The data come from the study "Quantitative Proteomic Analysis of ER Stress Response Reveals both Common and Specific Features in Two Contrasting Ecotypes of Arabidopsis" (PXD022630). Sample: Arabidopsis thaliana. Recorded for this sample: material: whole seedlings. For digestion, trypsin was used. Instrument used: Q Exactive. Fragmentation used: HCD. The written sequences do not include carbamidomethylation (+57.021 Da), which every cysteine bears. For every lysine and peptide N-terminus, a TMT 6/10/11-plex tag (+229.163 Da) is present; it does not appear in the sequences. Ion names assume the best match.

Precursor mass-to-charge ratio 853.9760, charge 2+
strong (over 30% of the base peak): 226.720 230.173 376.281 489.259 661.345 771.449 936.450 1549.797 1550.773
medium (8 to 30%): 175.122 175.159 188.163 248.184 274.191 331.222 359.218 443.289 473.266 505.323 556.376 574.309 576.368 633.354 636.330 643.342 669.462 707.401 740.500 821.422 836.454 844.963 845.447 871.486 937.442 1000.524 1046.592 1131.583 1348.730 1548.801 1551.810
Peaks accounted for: 376.281 y1 +K, 505.323 y2 +E, 576.368 y3 +A, 707.401 y4 +M, 836.454 y5 +E, 1046.592 y7 +PI, 1348.730 y11, 359.218 b1 +E, 473.266 b3 +GG, 574.309 b4 +T, 661.345 b5 +S, 871.486 b7 +PI, 1000.524 b8 +E, 1131.583 b9 +M, 643.342 b5-H2O, 331.222 a1, 633.354 a5, 844.963 precursor-H2O²⁺, 845.447 precursor-NH3²⁺, 230.173 cleaved tag
Interpretation: EGGTSPIEMAEK - 0.99
Modified residues: only the fixed ones
Chemical formula: C67[13C]8H125N15[15N]2O25S
Mass error: +24.1 ppm
Share of listed intensity explained: 47%
Measured neutral mass: 1705.937 Da